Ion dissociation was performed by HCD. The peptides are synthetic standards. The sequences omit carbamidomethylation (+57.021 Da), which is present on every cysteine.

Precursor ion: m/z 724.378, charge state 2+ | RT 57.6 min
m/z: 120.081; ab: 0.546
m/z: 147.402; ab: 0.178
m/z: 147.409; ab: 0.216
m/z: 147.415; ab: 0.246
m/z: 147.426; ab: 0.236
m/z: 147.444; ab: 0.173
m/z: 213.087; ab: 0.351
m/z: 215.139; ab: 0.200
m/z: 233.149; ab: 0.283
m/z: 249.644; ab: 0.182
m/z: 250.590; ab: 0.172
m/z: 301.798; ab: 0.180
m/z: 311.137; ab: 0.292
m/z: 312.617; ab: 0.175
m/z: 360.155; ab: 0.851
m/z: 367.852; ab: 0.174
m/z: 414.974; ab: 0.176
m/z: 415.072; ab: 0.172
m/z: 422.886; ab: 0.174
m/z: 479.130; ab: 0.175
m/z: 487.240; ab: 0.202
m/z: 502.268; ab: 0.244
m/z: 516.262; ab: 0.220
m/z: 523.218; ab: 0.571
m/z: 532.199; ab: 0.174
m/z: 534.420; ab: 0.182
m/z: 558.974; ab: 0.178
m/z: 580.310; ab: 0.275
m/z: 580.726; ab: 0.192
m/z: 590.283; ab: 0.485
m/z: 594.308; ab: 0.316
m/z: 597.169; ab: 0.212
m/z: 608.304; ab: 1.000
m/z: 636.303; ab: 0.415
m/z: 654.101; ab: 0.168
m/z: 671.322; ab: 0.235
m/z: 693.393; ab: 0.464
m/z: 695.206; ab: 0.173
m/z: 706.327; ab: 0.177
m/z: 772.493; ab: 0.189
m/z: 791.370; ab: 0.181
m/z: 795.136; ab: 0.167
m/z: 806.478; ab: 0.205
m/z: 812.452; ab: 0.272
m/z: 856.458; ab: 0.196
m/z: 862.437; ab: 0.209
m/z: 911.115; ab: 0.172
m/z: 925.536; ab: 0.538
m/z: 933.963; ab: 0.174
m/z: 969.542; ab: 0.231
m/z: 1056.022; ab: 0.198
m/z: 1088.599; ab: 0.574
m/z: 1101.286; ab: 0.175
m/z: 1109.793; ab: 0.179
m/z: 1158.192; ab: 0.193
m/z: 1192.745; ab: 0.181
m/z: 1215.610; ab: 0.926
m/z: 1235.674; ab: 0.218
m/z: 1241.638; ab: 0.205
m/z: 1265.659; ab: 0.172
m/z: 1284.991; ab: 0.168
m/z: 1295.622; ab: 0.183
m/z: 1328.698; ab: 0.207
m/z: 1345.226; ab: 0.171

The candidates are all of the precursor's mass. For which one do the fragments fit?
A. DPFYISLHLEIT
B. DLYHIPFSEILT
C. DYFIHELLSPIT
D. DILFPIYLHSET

It is A, DPFYISLHLEIT. Matched ions (b and y): 13 for A, 5 for B, 5 for C and 2 for D.

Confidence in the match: 0.99
Annotated peaks: 233.15 y_2, 812.45 y_7, 925.54 y_8, 1088.60 y_9, 1235.67 y_10, 213.09 b_2, 360.16 b_3, 523.22 b_4, 636.30 b_5, 487.24 b_8 2+, 1215.61 b_10, 608.30 b_10 2+, 1328.70 b_11, 215.14 y_2-H2O, 311.14 internal FY, 120.08 imm(F)